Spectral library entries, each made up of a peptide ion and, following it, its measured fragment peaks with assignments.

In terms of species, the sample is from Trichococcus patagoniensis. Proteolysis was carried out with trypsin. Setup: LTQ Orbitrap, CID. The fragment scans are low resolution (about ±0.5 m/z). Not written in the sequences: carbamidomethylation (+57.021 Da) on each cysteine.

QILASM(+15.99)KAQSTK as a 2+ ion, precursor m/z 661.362
306.9 / 4
336.9 / 9 "b3-H2O"
372.3 / 3
405.5 / 4
408.5 / 4
422.6 / 8
457.8 / 4
461.5 / 4
509.3 / 3
528.8 / 4
533.8 / 10 "y5"
537.5 / 4
539.8 / 7
540.9 / 27 "y10^2"
552.7 / 9
556.9 / 7
577.2 / 4
591.3 / 4
597.6 / 10 "y11^2"
601.4 / 8
605.9 / 9
615.4 / 11
616.5 / 7
620.7 / 32
621.4 / 10
624.2 / 6
625.9 / 5
629.4 / 46
637.9 / 4
638.6 / 15
641.2 / 10
643.3 / 53
644.2 / 8
648.8 / 31
652.2 / 77 "prec-H2O^2"
652.9 / 100 "prec-NH3^2"
654.6 / 3
692.7 / 6
696.2 / 4
716.9 / 4
721.5 / 4
730.2 / 7
775.8 / 4
788.7 / 4
823.3 / 6
846.2 / 5
887.0 / 6
896.7 / 34
902.3 / 5
904.8 / 7
908.2 / 4
936.9 / 4
938.3 / 11
967.3 / 9 "y9"
985.0 / 4
1036.2 / 3
1057.2 / 4 "b10-NH3"
1062.5 / 5
1077.3 / 5
1080.1 / 11 "y10"
1151.3 / 4
1174.6 / 4
1175.2 / 7
1207.4 / 4
Confidence in the match: 0.98

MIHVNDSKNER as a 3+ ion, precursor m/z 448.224
216.8 / 19
245.0 / 6 "b2"
317.3 / 99 "y5^2"
365.1 / 12
366.0 / 6
366.9 / 83 "y9^3"
381.6 / 5
382.3 / 5 "b3"
397.2 / 70
397.9 / 47
400.9 / 6
404.6 / 10 "y10^3"
408.1 / 8
412.2 / 8
413.1 / 8
413.9 / 5
415.4 / 5
416.5 / 10
418.2 / 29 "y3"
420.5 / 9
422.2 / 23
423.3 / 6
425.5 / 5
426.5 / 84
427.8 / 8
428.7 / 6
430.9 / 18
431.8 / 44 "y7^2"
435.5 / 12
436.6 / 27
437.8 / 9
439.1 / 11
440.2 / 12
441.6 / 9
466.2 / 8
470.2 / 8
472.9 / 33
473.9 / 5
481.3 / 31 "b4 or y8^2"
482.4 / 5
484.9 / 12
487.4 / 7
494.1 / 7
500.5 / 5
518.2 / 19
519.2 / 8
523.7 / 9
529.7 / 5
531.8 / 6
532.9 / 11
541.2 / 7
547.6 / 8
548.3 / 64
549.6 / 100 "y9^2"
550.4 / 38
553.8 / 6
559.0 / 8
584.0 / 8
585.0 / 6
606.3 / 31 "y10^2"
709.5 / 5
710.2 / 23 "b6"
711.2 / 7 "b6+i"
862.6 / 6 "y7"
Confidence in the match: 0.99